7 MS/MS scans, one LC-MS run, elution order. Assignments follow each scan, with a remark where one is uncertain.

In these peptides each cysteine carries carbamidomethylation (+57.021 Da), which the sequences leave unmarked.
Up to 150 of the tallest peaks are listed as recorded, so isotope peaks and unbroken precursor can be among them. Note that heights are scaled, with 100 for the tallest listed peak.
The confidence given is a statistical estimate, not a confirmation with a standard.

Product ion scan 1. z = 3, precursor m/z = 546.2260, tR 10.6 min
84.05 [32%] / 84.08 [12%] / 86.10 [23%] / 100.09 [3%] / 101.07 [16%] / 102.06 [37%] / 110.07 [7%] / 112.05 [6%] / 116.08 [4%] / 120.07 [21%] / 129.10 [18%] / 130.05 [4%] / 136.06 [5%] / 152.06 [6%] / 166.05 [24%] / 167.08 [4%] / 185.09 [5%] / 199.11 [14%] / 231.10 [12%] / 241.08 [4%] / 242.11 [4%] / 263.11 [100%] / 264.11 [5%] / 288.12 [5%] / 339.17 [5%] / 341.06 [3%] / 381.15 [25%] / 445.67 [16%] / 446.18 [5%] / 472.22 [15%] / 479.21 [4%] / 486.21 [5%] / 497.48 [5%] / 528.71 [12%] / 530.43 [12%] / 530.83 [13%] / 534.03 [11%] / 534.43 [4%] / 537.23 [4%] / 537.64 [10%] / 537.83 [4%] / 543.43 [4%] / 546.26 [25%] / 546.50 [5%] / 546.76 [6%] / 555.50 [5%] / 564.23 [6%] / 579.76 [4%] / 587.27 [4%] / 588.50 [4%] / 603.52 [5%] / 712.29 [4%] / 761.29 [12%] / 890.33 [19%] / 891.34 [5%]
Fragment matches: nothing assigned
Best hit: unknown

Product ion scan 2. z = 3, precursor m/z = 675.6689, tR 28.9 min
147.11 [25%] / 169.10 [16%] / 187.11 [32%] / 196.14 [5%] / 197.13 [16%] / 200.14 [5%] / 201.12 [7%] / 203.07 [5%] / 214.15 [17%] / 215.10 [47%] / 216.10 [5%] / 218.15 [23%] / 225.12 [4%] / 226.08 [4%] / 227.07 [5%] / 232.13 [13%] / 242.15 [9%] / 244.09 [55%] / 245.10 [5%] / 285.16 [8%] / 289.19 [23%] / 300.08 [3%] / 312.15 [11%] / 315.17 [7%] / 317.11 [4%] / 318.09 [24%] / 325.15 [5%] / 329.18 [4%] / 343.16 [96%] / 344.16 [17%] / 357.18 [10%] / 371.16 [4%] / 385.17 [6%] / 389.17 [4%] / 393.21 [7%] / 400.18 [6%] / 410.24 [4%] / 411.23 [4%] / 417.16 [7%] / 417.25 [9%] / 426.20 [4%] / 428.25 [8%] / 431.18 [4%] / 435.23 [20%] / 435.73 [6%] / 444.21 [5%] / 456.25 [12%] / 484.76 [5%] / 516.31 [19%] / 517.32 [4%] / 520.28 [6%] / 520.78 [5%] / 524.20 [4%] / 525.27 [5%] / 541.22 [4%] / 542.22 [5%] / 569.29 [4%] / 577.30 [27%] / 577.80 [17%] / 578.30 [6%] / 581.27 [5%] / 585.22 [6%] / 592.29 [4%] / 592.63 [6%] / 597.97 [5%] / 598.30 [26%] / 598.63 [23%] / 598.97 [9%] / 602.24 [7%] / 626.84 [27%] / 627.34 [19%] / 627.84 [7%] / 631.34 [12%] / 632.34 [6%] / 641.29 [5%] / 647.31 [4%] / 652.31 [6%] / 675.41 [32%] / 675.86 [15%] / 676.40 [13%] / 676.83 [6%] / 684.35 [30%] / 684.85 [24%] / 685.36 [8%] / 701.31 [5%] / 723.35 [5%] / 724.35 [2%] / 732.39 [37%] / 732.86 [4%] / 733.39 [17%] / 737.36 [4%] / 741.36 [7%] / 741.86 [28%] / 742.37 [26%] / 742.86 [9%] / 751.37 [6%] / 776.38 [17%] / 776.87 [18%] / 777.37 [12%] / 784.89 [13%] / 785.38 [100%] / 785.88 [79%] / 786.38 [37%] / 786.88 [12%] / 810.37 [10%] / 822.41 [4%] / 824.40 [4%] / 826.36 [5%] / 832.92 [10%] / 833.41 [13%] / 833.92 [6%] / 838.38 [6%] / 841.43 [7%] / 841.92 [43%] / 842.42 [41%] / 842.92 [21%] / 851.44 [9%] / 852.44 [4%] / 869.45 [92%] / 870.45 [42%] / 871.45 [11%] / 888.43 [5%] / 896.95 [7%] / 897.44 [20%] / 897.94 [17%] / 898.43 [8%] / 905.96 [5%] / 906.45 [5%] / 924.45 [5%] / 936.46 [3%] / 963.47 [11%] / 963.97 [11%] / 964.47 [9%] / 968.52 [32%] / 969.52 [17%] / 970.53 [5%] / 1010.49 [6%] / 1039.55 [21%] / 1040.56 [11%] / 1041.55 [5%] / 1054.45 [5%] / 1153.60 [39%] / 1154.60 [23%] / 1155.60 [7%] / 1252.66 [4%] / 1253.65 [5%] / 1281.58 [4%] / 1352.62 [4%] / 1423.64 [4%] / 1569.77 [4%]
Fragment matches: nothing assigned
Best hit: none found
Some peaks fit a peptide that may have been co-isolated: VDQLSNDVNAVHTDVQAAK (3+, m/z 675.34): 147.11 y1; 215.10 b2; 218.15 y2; 289.19 y3; 343.16 b3; 417.25 y4; 456.25 b4; 516.31 y5; 631.34 y6; 732.39 y7; 869.45 y8; 968.52 y9; 1039.55 y10; 1153.60 y11; 1252.66 y12

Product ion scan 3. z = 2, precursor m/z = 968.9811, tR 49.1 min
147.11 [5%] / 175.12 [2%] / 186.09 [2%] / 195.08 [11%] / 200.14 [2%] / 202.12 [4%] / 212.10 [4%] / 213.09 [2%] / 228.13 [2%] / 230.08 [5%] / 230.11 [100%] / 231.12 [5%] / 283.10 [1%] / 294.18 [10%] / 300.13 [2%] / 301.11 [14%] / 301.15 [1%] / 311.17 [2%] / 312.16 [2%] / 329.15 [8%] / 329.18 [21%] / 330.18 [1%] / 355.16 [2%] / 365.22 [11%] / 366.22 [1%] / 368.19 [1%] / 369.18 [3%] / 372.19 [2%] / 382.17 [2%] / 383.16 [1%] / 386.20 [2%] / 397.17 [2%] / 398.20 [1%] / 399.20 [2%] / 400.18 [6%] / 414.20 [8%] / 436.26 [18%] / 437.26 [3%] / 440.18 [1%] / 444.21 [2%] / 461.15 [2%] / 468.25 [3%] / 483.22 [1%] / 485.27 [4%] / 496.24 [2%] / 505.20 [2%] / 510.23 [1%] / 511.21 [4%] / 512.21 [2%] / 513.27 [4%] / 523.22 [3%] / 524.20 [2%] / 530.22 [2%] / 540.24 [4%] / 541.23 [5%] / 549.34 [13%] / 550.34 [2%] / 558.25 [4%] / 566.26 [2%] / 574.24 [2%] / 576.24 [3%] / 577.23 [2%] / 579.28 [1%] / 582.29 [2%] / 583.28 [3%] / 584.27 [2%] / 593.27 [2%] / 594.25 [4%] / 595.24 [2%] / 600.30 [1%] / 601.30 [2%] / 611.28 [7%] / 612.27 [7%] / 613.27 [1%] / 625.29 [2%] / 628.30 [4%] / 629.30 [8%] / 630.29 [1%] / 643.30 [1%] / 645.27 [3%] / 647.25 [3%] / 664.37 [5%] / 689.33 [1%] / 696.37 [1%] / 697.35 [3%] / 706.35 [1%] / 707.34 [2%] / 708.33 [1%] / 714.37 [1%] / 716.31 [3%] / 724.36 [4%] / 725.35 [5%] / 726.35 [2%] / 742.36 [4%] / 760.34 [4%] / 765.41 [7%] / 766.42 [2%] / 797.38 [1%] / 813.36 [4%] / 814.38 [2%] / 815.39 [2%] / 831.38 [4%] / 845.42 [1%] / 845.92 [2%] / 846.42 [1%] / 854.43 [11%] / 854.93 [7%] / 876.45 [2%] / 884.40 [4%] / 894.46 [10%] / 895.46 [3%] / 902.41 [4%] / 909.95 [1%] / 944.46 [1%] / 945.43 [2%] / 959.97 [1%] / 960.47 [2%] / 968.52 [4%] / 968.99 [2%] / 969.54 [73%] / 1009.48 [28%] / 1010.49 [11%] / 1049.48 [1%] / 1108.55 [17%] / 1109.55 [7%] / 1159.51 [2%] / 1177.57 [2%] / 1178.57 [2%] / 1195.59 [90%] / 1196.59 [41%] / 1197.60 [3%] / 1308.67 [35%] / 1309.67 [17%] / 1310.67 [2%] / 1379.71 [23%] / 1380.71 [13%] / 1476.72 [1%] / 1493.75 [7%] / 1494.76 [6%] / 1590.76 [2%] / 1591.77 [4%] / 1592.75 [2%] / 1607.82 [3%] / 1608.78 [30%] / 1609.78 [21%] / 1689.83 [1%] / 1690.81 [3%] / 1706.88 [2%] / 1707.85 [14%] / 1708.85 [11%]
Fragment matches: nothing assigned
Best hit: no confident match
Some peaks fit a peptide that may have been co-isolated: TQVNNAISVDETDIAAFK (2+, m/z 968.49): 147.11 y1; 230.11 b2; 294.18 y2; 329.18 b3; 365.22 y3; 436.26 y4; 549.34 y5; 628.30 b6; 664.37 y6; 765.41 y7; 894.46 y8; 1009.48 y9; 1108.55 y10; 1195.59 y11; 1308.67 y12; 1379.71 y13; 1493.75 y14; 1706.88 y16

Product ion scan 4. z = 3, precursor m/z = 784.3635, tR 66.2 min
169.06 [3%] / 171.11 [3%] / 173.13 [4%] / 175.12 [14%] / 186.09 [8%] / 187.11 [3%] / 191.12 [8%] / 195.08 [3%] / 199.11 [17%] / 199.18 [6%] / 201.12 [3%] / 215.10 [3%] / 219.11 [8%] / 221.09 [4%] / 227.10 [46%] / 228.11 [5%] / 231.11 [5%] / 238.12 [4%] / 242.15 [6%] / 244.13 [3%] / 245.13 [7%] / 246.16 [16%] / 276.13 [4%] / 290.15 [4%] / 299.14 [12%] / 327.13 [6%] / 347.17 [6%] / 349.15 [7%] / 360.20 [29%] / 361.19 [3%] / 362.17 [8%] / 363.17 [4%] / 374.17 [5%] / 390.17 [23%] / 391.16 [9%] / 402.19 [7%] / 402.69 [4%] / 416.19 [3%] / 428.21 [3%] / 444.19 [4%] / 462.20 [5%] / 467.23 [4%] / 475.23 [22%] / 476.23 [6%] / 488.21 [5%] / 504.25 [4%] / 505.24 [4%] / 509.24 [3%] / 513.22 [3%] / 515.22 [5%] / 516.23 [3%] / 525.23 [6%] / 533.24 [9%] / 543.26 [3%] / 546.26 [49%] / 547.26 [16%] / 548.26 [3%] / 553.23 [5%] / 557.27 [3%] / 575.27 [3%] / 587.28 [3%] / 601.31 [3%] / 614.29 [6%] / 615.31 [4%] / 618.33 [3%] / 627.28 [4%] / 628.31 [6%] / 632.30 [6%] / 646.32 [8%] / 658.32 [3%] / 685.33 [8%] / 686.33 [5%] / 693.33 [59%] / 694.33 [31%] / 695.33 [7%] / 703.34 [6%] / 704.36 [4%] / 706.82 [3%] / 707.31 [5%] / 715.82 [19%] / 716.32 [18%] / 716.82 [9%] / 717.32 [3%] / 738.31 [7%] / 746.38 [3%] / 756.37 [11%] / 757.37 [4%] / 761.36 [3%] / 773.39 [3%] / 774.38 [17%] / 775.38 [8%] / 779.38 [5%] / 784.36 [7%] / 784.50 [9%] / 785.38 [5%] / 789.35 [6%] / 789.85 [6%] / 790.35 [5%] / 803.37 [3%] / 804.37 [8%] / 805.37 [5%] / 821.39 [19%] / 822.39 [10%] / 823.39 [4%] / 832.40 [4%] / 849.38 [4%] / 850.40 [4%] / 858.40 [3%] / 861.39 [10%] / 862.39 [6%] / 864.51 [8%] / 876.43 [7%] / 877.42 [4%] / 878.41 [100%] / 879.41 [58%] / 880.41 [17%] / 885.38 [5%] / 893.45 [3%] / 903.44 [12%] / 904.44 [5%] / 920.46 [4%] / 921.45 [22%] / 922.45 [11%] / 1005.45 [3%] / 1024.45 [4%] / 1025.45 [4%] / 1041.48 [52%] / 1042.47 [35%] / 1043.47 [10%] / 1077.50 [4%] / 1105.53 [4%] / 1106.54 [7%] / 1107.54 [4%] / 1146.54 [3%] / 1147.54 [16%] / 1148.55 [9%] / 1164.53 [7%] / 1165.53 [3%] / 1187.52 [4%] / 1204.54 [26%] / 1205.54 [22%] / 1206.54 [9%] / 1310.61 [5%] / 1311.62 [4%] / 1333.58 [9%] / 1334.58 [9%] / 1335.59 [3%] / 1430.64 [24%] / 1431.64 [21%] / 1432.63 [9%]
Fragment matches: nothing assigned
Best hit: no confident match

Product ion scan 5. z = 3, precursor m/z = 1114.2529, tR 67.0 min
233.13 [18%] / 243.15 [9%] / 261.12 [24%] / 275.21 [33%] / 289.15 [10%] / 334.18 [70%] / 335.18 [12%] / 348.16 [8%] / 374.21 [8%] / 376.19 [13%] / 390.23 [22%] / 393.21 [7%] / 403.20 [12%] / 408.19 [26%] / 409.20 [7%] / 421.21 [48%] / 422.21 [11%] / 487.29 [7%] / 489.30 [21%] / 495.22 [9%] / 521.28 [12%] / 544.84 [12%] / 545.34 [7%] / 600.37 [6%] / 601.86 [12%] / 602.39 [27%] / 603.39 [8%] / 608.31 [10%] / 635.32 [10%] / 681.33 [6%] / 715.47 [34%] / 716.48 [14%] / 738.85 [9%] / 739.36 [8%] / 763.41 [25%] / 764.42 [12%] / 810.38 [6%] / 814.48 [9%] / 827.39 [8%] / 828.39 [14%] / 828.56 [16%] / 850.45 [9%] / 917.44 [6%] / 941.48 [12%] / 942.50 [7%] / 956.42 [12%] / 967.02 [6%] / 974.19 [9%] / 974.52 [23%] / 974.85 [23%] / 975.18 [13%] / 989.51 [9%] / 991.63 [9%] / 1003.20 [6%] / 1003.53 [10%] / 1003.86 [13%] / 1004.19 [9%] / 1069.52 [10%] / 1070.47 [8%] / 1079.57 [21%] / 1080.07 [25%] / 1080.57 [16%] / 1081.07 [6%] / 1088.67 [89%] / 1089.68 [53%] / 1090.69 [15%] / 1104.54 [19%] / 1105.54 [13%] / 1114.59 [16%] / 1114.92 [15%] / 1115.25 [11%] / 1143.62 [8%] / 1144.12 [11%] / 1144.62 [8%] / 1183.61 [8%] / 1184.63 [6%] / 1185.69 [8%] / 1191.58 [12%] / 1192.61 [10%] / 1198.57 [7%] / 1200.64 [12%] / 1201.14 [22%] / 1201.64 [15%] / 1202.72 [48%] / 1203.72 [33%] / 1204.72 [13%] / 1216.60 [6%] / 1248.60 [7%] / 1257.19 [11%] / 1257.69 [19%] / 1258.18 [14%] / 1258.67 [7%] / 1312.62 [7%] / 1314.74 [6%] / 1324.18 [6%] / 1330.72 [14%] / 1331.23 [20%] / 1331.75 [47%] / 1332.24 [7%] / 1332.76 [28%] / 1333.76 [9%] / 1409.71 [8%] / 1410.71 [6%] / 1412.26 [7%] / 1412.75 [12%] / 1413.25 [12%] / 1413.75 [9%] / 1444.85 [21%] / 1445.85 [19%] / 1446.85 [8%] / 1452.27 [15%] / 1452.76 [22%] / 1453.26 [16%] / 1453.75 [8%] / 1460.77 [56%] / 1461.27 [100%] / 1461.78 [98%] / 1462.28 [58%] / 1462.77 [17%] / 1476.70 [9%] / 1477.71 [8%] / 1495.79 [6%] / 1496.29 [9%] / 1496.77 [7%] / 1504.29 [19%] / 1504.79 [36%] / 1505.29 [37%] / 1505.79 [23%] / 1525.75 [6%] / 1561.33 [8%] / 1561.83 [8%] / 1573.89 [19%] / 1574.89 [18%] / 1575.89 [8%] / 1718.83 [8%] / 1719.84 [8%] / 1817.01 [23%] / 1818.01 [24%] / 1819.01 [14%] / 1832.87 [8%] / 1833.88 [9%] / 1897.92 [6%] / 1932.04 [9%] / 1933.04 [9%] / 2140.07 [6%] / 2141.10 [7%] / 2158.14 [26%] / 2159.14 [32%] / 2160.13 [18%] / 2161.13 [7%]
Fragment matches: nothing assigned
Best hit: not identified

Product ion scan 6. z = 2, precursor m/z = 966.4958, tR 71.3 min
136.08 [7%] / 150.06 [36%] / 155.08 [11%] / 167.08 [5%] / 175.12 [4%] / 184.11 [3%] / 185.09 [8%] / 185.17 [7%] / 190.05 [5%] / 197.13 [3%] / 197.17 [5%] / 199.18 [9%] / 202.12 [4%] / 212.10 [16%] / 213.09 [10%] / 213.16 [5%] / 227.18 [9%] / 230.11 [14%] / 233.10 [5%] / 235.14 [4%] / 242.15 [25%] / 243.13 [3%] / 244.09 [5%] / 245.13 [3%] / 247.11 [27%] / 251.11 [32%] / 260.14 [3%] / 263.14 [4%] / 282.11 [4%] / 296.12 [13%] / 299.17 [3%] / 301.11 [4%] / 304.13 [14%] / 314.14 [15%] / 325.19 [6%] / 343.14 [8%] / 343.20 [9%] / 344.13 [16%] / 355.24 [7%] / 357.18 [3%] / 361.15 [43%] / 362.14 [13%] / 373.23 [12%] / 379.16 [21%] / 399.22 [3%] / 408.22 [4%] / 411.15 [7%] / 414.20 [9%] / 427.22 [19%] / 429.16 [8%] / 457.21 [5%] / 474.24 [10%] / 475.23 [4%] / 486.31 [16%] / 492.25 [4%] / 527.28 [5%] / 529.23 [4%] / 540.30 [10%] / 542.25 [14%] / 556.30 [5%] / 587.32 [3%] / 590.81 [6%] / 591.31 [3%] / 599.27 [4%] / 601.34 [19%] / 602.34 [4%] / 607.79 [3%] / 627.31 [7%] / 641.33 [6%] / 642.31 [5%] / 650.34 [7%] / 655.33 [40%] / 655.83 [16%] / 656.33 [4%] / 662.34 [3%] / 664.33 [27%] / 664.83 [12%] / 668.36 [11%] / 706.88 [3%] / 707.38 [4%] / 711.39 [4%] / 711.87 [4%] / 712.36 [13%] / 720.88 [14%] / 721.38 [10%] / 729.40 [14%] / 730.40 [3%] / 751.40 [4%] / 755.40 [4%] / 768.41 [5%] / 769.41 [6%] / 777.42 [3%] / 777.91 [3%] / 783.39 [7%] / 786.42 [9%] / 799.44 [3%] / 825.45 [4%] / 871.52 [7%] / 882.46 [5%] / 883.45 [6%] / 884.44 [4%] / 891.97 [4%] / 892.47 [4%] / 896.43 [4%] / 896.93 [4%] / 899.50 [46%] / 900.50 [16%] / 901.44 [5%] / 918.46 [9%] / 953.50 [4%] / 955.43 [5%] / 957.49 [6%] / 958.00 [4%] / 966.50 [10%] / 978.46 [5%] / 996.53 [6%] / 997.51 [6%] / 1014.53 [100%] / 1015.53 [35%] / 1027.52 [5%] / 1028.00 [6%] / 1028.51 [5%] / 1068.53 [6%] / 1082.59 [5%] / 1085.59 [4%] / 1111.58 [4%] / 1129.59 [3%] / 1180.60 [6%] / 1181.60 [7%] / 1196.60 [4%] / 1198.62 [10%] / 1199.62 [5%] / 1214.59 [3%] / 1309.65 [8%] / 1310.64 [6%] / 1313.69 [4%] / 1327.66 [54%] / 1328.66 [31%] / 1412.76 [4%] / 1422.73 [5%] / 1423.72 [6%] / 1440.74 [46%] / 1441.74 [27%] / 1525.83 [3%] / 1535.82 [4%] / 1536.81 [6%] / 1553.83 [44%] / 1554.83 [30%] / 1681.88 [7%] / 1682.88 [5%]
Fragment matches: nothing assigned
Best hit: none found

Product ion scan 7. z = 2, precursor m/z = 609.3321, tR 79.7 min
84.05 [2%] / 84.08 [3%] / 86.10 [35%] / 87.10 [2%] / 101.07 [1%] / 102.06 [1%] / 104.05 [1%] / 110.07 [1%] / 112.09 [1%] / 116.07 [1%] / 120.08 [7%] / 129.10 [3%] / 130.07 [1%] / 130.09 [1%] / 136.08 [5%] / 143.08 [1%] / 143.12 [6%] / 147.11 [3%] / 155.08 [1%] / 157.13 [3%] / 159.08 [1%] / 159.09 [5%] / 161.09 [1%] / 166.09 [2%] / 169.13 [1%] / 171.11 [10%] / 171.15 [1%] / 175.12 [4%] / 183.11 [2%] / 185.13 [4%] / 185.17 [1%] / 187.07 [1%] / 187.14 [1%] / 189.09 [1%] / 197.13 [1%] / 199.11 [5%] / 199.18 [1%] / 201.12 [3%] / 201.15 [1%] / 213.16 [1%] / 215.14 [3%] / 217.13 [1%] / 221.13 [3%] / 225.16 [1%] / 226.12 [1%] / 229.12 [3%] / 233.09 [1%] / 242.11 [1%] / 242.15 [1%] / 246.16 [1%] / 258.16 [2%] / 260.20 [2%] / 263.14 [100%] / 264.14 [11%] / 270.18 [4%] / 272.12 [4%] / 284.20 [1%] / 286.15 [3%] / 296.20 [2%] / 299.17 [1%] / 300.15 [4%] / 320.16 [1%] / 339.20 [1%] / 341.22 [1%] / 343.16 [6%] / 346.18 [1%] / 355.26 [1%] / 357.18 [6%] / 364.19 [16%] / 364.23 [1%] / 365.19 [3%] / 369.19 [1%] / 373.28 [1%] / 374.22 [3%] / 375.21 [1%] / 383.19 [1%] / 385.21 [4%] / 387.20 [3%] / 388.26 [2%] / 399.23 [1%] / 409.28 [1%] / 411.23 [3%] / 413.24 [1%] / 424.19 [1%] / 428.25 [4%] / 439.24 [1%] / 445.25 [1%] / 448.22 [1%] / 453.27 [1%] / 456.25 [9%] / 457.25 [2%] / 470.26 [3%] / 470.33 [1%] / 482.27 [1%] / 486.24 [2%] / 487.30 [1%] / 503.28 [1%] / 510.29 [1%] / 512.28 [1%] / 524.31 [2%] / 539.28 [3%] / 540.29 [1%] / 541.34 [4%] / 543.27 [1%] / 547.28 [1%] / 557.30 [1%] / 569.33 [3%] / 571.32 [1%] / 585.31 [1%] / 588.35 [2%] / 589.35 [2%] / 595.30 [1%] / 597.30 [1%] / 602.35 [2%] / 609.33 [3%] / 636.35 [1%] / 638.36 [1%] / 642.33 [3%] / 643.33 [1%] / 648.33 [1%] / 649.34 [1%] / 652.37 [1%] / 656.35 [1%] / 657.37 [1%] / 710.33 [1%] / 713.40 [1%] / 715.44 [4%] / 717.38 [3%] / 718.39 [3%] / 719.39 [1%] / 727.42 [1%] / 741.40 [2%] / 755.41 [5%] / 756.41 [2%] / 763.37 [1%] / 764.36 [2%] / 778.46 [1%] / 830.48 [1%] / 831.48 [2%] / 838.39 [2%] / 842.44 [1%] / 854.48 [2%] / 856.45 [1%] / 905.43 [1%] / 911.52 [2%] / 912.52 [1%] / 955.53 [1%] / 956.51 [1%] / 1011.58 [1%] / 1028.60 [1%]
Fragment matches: nothing assigned
Best hit: not identified
Some peaks fit a peptide that may have been co-isolated: STAEAIVYSALETLAQR (3+, m/z 608.32): 175.12 y1; 189.09 b2; 374.22 y3; 487.30 y4; 588.35 y5; 717.38 y6; 830.48 y7

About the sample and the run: Sample origin: Photorhabdus laumondii. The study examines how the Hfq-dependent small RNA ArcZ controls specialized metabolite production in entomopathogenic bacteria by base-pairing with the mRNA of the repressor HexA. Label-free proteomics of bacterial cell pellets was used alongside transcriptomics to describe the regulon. Digestion protease: trypsin. Spectra were acquired on Q Exactive.